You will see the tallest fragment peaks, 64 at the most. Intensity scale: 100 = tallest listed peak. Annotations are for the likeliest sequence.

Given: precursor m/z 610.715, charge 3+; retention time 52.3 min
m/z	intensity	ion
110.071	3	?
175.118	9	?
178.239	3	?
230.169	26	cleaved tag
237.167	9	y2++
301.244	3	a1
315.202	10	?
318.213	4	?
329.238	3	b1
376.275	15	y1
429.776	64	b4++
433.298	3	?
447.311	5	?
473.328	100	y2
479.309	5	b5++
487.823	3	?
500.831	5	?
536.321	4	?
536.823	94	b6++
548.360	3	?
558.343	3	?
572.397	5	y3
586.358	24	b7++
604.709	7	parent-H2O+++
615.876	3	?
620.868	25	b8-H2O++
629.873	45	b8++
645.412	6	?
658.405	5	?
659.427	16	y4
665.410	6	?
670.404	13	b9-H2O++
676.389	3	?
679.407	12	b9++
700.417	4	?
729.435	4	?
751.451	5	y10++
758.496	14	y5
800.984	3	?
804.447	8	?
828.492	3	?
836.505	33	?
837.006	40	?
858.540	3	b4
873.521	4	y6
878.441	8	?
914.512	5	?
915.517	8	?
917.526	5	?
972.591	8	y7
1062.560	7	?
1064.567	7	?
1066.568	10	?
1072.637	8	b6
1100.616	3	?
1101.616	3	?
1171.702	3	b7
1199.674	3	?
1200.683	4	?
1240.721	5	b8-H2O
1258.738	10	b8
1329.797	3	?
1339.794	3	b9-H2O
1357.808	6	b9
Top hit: [+229.1629]-VK[+229.1629]GDVDVSVPK[+229.1629], probability 0.99
Share of listed intensity explained: 69% | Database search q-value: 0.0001 | Protein's organism: Felis catus | Order taken from the database: K2-D4

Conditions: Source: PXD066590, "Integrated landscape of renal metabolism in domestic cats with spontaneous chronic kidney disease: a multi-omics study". This one is from Felis catus. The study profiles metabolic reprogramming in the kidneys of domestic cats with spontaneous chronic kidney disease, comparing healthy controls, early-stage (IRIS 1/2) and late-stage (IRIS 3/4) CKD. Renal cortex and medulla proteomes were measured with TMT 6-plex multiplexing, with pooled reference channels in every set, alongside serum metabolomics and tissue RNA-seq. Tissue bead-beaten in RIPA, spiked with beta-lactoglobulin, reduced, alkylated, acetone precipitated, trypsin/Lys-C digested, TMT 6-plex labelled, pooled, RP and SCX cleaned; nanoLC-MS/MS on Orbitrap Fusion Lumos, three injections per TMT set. Sample conditions: material: kidney medulla. Proteins were digested with trypsin. MS used: Orbitrap Fusion Lumos.